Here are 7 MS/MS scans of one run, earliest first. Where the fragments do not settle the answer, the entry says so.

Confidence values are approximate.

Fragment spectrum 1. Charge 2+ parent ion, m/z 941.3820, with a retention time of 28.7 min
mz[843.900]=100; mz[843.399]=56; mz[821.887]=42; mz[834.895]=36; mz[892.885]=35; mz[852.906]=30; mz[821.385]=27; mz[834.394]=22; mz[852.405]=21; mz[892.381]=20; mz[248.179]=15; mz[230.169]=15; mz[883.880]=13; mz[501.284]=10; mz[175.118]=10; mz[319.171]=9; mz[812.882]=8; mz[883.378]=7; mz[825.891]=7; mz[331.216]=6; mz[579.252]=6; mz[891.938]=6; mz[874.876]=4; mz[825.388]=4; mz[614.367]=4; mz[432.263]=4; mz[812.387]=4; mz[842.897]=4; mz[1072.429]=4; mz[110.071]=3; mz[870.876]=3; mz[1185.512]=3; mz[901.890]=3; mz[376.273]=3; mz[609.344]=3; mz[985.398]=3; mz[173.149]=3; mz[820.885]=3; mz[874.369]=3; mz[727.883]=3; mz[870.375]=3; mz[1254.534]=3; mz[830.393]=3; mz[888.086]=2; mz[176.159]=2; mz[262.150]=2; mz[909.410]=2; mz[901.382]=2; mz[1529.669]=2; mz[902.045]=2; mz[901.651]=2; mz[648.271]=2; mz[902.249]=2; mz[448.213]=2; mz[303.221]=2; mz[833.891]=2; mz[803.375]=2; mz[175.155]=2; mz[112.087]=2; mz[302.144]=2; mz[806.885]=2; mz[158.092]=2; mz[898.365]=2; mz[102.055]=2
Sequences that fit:
- [+229.1629]-TTS[+79.9663]LSSSYS[+79.9663]MEGSR [65%]
- [+229.1629]-TTS[+79.9663]LSSS[+79.9663]YSMEGSR [15%]
- something else [20%]
Localization is not certain.
Peak identities, assuming the first:
mz[843.900]=100 = none; mz[843.399]=56 = none; mz[821.887]=42 = none; mz[834.895]=36 = none; mz[892.885]=35 = prec-H3PO4^2+ M+1; mz[852.906]=30 = none; mz[821.385]=27 = none; mz[834.394]=22 = none; mz[852.405]=21 = none; mz[892.381]=20 = prec-H3PO4^2+; mz[248.179]=15 = none; mz[230.169]=15 = intact tag; mz[883.880]=13 = none; mz[501.284]=10 = b3-H3PO4; mz[175.118]=10 = y1; mz[319.171]=9 = y3; mz[812.882]=8 = none; mz[883.378]=7 = none; mz[825.891]=7 = none; mz[331.216]=6 = b1; mz[579.252]=6 = y5; mz[891.938]=6 = none; mz[874.876]=4 = none; mz[825.388]=4 = none; mz[614.367]=4 = b4-H3PO4; mz[432.263]=4 = b2; mz[812.387]=4 = none; mz[842.897]=4 = none; mz[1072.429]=4 = y10-H3PO4; mz[110.071]=3 = none; mz[870.876]=3 = none; mz[1185.512]=3 = y11-H3PO4; mz[901.890]=3 = none; mz[376.273]=3 = none; mz[609.344]=3 = none; mz[985.398]=3 = y9-H3PO4; mz[173.149]=3 = none; mz[820.885]=3 = none; mz[874.369]=3 = none; mz[727.883]=3 = none; mz[870.375]=3 = none; mz[1254.534]=3 = none; mz[830.393]=3 = none; mz[888.086]=2 = none; mz[176.159]=2 = none; mz[262.150]=2 = y2; mz[909.410]=2 = none; mz[901.382]=2 = none; mz[1529.669]=2 = none; mz[902.045]=2 = none; mz[901.651]=2 = none; mz[648.271]=2 = y6-H3PO4; mz[902.249]=2 = none; mz[448.213]=2 = y4; mz[303.221]=2 = a1; mz[833.891]=2 = none; mz[803.375]=2 = none; mz[175.155]=2 = none; mz[112.087]=2 = Imm-R-NH3; mz[302.144]=2 = y3-NH3; mz[806.885]=2 = none; mz[158.092]=2 = y1-NH3; mz[898.365]=2 = y8-H3PO4; mz[102.055]=2 = Imm-E

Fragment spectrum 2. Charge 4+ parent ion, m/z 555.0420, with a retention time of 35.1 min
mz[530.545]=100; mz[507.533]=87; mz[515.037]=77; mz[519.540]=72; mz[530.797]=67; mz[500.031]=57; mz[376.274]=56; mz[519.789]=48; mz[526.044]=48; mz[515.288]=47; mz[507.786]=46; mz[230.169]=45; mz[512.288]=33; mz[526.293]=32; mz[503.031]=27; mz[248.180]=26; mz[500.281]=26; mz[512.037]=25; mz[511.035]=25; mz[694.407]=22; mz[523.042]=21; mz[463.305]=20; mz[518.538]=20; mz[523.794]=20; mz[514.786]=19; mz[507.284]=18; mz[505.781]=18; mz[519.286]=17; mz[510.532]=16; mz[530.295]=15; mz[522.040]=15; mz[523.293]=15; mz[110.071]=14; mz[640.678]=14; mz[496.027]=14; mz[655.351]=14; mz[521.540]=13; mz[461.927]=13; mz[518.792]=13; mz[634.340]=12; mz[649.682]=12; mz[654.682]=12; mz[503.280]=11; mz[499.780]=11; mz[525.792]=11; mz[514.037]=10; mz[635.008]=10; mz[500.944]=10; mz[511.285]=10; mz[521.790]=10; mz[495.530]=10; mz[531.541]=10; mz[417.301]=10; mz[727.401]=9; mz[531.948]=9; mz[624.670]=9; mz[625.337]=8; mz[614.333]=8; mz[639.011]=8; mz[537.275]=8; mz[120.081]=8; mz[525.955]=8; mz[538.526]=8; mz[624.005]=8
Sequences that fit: no confident match

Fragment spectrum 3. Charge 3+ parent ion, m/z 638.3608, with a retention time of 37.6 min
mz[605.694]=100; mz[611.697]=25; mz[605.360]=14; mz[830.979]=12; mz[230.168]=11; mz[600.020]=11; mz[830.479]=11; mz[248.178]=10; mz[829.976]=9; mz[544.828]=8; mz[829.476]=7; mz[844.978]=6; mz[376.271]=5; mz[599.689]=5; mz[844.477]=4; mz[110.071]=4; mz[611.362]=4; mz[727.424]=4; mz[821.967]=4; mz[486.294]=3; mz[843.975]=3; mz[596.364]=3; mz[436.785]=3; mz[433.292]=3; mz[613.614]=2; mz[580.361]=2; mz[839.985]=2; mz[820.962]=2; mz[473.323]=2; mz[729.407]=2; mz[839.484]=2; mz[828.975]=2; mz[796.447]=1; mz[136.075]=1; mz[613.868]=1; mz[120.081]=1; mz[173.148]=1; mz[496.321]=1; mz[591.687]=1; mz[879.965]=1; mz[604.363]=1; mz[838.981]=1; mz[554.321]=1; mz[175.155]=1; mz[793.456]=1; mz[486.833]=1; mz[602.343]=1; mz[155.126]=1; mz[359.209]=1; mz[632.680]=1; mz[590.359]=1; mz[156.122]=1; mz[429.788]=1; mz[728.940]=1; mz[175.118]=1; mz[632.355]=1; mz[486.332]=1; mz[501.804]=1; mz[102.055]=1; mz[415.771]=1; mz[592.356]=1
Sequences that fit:
- [+229.1629]-EK[+229.1629]RFS[+79.9663]FFGK[+229.1629] [95%]
Peak identities:
mz[605.694]=100 = prec-H3PO4^3+; mz[611.697]=25 = none; mz[605.360]=14 = none; mz[830.979]=12 = none; mz[230.168]=11 = intact tag; mz[600.020]=11 = none; mz[830.479]=11 = none; mz[248.178]=10 = none; mz[829.976]=9 = none; mz[544.828]=8 = b5-H3PO4^2+; mz[829.476]=7 = none; mz[844.978]=6 = none; mz[376.271]=5 = y1; mz[599.689]=5 = none; mz[844.477]=4 = none; mz[110.071]=4 = none; mz[611.362]=4 = none; mz[727.424]=4 = y4; mz[821.967]=4 = none; mz[486.294]=3 = none; mz[843.975]=3 = none; mz[596.364]=3 = none; mz[436.785]=3 = b3^2+; mz[433.292]=3 = y2; mz[613.614]=2 = none; mz[580.361]=2 = y3; mz[839.985]=2 = none; mz[820.962]=2 = none; mz[473.323]=2 = none; mz[729.407]=2 = none; mz[839.484]=2 = none; mz[828.975]=2 = none; mz[796.447]=1 = y5-H3PO4; mz[136.075]=1 = none; mz[613.868]=1 = none; mz[120.081]=1 = Imm-F; mz[173.148]=1 = none; mz[496.321]=1 = none; mz[591.687]=1 = none; mz[879.965]=1 = none; mz[604.363]=1 = none; mz[838.981]=1 = none; mz[554.321]=1 = none; mz[175.155]=1 = none; mz[793.456]=1 = none; mz[486.833]=1 = none; mz[602.343]=1 = none; mz[155.126]=1 = none; mz[359.209]=1 = b1; mz[632.680]=1 = prec-NH3^3+; mz[590.359]=1 = none; mz[156.122]=1 = none; mz[429.788]=1 = none; mz[728.940]=1 = y8-H3PO4^2+; mz[175.118]=1 = none; mz[632.355]=1 = prec-H2O^3+; mz[486.332]=1 = none; mz[501.804]=1 = b4-NH3^2+; mz[102.055]=1 = Imm-E; mz[415.771]=1 = none; mz[592.356]=1 = none

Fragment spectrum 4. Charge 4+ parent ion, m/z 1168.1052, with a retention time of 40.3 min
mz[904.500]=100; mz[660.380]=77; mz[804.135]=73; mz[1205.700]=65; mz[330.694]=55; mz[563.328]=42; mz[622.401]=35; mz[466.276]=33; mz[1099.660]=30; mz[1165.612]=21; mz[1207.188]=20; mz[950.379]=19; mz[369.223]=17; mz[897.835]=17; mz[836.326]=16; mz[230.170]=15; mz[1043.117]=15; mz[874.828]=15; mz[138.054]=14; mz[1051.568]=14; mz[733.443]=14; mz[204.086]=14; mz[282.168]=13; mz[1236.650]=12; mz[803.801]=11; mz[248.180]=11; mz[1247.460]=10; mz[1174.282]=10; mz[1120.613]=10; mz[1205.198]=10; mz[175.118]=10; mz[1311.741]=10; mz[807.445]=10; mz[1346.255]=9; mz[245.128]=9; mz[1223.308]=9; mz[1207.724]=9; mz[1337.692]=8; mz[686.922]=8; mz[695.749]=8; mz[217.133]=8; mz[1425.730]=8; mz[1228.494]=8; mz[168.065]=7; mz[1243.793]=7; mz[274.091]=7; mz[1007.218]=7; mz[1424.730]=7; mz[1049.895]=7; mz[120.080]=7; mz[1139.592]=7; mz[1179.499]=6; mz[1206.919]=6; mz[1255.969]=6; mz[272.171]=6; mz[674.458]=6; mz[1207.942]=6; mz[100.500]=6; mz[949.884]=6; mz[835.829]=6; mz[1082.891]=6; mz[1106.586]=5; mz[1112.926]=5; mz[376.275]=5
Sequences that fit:
- [+229.1629]-SK[+229.1629]PK[+229.1629]DEPK[+229.1629]EEIPDPDS[+79.9663]PTEESTANFPFPPPPPR [90%]
- [+229.1629]-SK[+229.1629]PK[+229.1629]DEPK[+229.1629]EEIPDPDSPT[+79.9663]EESTANFPFPPPPPR [5%]
Localization is not certain.
Peak identities, assuming the first:
mz[904.500]=100 = y8; mz[660.380]=77 = y6; mz[804.135]=73 = b13^3+; mz[1205.700]=65 = b13^2+; mz[330.694]=55 = y6^2+; mz[563.328]=42 = y5; mz[622.401]=35 = b5^2+; mz[466.276]=33 = y4; mz[1099.660]=30 = b11^2+; mz[1165.612]=21 = y10; mz[1207.188]=20 = none; mz[950.379]=19 = none; mz[369.223]=17 = y3; mz[897.835]=17 = none; mz[836.326]=16 = none; mz[230.170]=15 = intact tag; mz[1043.117]=15 = b10^2+; mz[874.828]=15 = b15^3+; mz[138.054]=14 = none; mz[1051.568]=14 = y9; mz[733.443]=14 = b11^3+; mz[204.086]=14 = none; mz[282.168]=13 = y5^2+; mz[1236.650]=12 = y11; mz[803.801]=11 = none; mz[248.180]=11 = none; mz[1247.460]=10 = none; mz[1174.282]=10 = none; mz[1120.613]=10 = none; mz[1205.198]=10 = none; mz[175.118]=10 = y1; mz[1311.741]=10 = b15^2+; mz[807.445]=10 = y7; mz[1346.255]=9 = b16-H3PO4^2+; mz[245.128]=9 = FP internal; mz[1223.308]=9 = none; mz[1207.724]=9 = none; mz[1337.692]=8 = y12; mz[686.922]=8 = b6^2+; mz[695.749]=8 = b10^3+; mz[217.133]=8 = FP-CO internal; mz[1425.730]=8 = y13 M+1; mz[1228.494]=8 = none; mz[168.065]=7 = none; mz[1243.793]=7 = b5; mz[274.091]=7 = none; mz[1007.218]=7 = none; mz[1424.730]=7 = y13; mz[1049.895]=7 = none; mz[120.080]=7 = Imm-F; mz[1139.592]=7 = none; mz[1179.499]=6 = y21-NH3^2+; mz[1206.919]=6 = none; mz[1255.969]=6 = b25^3+; mz[272.171]=6 = y2; mz[674.458]=6 = b2; mz[1207.942]=6 = none; mz[100.500]=6 = none; mz[949.884]=6 = none; mz[835.829]=6 = none; mz[1082.891]=6 = none; mz[1106.586]=5 = none; mz[1112.926]=5 = none; mz[376.275]=5 = none

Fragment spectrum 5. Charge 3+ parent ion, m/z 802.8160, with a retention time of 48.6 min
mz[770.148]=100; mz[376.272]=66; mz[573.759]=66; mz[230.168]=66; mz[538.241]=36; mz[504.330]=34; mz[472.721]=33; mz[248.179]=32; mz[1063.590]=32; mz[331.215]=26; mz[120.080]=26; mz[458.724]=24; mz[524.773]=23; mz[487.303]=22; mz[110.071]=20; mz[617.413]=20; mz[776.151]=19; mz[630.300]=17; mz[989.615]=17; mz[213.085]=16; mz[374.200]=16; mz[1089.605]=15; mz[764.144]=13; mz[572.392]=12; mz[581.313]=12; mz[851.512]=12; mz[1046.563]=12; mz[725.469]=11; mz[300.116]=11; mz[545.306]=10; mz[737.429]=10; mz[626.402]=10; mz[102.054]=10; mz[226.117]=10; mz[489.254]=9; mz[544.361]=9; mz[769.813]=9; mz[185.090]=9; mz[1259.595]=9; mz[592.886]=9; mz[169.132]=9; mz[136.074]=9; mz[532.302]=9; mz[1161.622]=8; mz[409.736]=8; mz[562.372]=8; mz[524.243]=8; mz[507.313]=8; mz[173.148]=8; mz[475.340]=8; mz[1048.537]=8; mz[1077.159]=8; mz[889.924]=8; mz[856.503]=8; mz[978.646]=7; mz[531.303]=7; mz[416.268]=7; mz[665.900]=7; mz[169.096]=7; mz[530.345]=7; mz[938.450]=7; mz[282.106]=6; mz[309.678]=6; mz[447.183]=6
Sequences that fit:
- [+229.1629]-TPS[+79.9663]TVGPIPIRPPIVPVK[+229.1629] [45%]
- [+229.1629]-TPST[+79.9663]VGPIPIRPPIVPVK[+229.1629] [25%]
- something else [30%]
Localization is not certain.
Peak identities, assuming the first:
mz[770.148]=100 = prec-H3PO4^3+; mz[376.272]=66 = y1; mz[573.759]=66 = none; mz[230.168]=66 = intact tag; mz[538.241]=36 = none; mz[504.330]=34 = none; mz[472.721]=33 = none; mz[248.179]=32 = none; mz[1063.590]=32 = none; mz[331.215]=26 = b1; mz[120.080]=26 = none; mz[458.724]=24 = none; mz[524.773]=23 = none; mz[487.303]=22 = none; mz[110.071]=20 = none; mz[617.413]=20 = none; mz[776.151]=19 = none; mz[630.300]=17 = none; mz[989.615]=17 = y17-H3PO4^2+; mz[213.085]=16 = none; mz[374.200]=16 = none; mz[1089.605]=15 = none; mz[764.144]=13 = none; mz[572.392]=12 = y3; mz[581.313]=12 = none; mz[851.512]=12 = none; mz[1046.563]=12 = none; mz[725.469]=11 = none; mz[300.116]=11 = none; mz[545.306]=10 = none; mz[737.429]=10 = none; mz[626.402]=10 = none; mz[102.054]=10 = none; mz[226.117]=10 = none; mz[489.254]=9 = none; mz[544.361]=9 = none; mz[769.813]=9 = none; mz[185.090]=9 = none; mz[1259.595]=9 = none; mz[592.886]=9 = none; mz[169.132]=9 = none; mz[136.074]=9 = none; mz[532.302]=9 = none; mz[1161.622]=8 = none; mz[409.736]=8 = none; mz[562.372]=8 = none; mz[524.243]=8 = none; mz[507.313]=8 = none; mz[173.148]=8 = none; mz[475.340]=8 = y2; mz[1048.537]=8 = none; mz[1077.159]=8 = none; mz[889.924]=8 = none; mz[856.503]=8 = none; mz[978.646]=7 = y7; mz[531.303]=7 = none; mz[416.268]=7 = none; mz[665.900]=7 = b11-H3PO4^2+; mz[169.096]=7 = none; mz[530.345]=7 = none; mz[938.450]=7 = none; mz[282.106]=6 = none; mz[309.678]=6 = none; mz[447.183]=6 = none

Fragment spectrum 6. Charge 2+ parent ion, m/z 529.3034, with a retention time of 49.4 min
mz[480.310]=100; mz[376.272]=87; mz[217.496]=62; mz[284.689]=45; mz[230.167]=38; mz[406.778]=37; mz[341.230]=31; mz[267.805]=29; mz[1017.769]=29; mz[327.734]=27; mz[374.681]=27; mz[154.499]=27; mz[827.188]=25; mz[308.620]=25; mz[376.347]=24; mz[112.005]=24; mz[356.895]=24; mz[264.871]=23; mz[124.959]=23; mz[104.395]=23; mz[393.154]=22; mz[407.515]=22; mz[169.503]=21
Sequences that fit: no peptide assigned

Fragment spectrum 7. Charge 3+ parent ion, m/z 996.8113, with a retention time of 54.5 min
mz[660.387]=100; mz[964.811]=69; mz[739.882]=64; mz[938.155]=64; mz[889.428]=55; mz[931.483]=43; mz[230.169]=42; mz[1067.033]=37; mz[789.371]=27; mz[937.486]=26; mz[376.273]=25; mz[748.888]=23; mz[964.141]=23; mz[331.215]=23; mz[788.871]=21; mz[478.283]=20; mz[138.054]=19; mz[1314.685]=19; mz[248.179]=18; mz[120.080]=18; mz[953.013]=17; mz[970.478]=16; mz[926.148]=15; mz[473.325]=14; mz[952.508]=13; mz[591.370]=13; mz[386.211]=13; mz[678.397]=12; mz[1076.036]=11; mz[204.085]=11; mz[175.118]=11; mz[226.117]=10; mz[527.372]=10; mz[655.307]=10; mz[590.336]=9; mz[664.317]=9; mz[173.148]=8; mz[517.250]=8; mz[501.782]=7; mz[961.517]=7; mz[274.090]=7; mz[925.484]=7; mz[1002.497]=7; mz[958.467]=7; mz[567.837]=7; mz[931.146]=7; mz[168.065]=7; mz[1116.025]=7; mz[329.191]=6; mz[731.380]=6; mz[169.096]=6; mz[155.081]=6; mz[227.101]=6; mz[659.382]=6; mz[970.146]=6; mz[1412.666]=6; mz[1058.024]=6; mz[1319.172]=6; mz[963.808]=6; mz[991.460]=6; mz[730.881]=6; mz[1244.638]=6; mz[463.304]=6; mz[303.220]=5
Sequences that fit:
- [+229.1629]-TFLS[+79.9663]PPTLMDGPPRLS[+79.9663]PQFMGPGR [95%]
Peak identities:
mz[660.387]=100 = b4-H3PO4; mz[964.811]=69 = none; mz[739.882]=64 = y14-H3PO4^2+; mz[938.155]=64 = none; mz[889.428]=55 = y8; mz[931.483]=43 = none; mz[230.169]=42 = intact tag; mz[1067.033]=37 = y20-H3PO4^2+; mz[789.371]=27 = y14^2+ M+1; mz[937.486]=26 = none; mz[376.273]=25 = none; mz[748.888]=23 = none; mz[964.141]=23 = prec-H3PO4^3+; mz[331.215]=23 = b1; mz[788.871]=21 = y14^2+; mz[478.283]=20 = b2; mz[138.054]=19 = none; mz[1314.685]=19 = b10-H3PO4; mz[248.179]=18 = none; mz[120.080]=18 = Imm-F; mz[953.013]=17 = none; mz[970.478]=16 = none; mz[926.148]=15 = none; mz[473.325]=14 = none; mz[952.508]=13 = none; mz[591.370]=13 = b3; mz[386.211]=13 = y4; mz[678.397]=12 = none; mz[1076.036]=11 = none; mz[204.085]=11 = none; mz[175.118]=11 = y1; mz[226.117]=10 = PQ internal; mz[527.372]=10 = none; mz[655.307]=10 = PPTLMD internal; mz[590.336]=9 = none; mz[664.317]=9 = y6; mz[173.148]=8 = none; mz[517.250]=8 = y5; mz[501.782]=7 = none; mz[961.517]=7 = none; mz[274.090]=7 = none; mz[925.484]=7 = none; mz[1002.497]=7 = none; mz[958.467]=7 = none; mz[567.837]=7 = none; mz[931.146]=7 = none; mz[168.065]=7 = none; mz[1116.025]=7 = y20^2+; mz[329.191]=6 = y3; mz[731.380]=6 = none; mz[169.096]=6 = none; mz[155.081]=6 = GP internal; mz[227.101]=6 = none; mz[659.382]=6 = none; mz[970.146]=6 = none; mz[1412.666]=6 = b10; mz[1058.024]=6 = none; mz[1319.172]=6 = none; mz[963.808]=6 = none; mz[991.460]=6 = none; mz[730.881]=6 = none; mz[1244.638]=6 = none; mz[463.304]=6 = none; mz[303.220]=5 = a1

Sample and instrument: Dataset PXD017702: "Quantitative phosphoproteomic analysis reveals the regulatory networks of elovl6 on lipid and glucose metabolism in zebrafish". This one is from Danio rerio. Recorded for this sample: material: liver; extract: IMAC phosphopeptide enrichment; tmt mix: wild type and elovl6 knockout livers. Proteolysis: trypsin. Fragmentation by HCD; spectra measured on Q Exactive Plus.